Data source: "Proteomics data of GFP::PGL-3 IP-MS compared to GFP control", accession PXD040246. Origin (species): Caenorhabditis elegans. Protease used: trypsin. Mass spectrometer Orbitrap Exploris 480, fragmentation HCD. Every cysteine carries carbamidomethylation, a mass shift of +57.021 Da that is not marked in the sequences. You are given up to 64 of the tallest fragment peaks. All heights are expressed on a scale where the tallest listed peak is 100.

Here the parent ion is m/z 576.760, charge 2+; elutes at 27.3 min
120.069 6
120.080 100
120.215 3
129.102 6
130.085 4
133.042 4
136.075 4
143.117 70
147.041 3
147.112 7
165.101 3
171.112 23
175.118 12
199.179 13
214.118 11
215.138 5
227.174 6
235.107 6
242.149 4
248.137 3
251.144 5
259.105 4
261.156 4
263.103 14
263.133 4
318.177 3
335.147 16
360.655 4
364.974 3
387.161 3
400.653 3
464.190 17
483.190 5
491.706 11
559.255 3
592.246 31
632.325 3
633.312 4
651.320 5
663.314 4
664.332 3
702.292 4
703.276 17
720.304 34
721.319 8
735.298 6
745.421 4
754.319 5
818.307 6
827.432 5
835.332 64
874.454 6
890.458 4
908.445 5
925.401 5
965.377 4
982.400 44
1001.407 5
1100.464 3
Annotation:
175.118  y1 +R
335.147  y2 +C
464.190  y3 +E
592.246  y4 +Q
720.304  y5 +Q
360.655  y5^2
835.332  y6 +D
982.400  y7 +F
491.706  y7^2
171.112  b2 +GL
318.177  b3 +F
702.292  y5-18
703.276  y5-17
818.307  y6-17
965.377  y7-17
483.190  y7-17^2
143.117  a2
235.107  int(FD-28)
261.156  int(LF)
263.103  int(FD)
120.080  F immonium
133.042  C(cam) immonium
Assignment: GLFDQQECR
Est. probability: 0.99
Competing matches: n/a
Elemental formula: C47H73N15O17S
Theoretical neutral mass: 1151.5030 Da
Explained intensity: 74%
Cleavages seen: 7 of 8
Source protein: Cuticlin-3 (cut-3, Q19707)
Residues: 57-65
Organism: Caenorhabditis elegans
Residues whose order the peaks leave open: G1-L2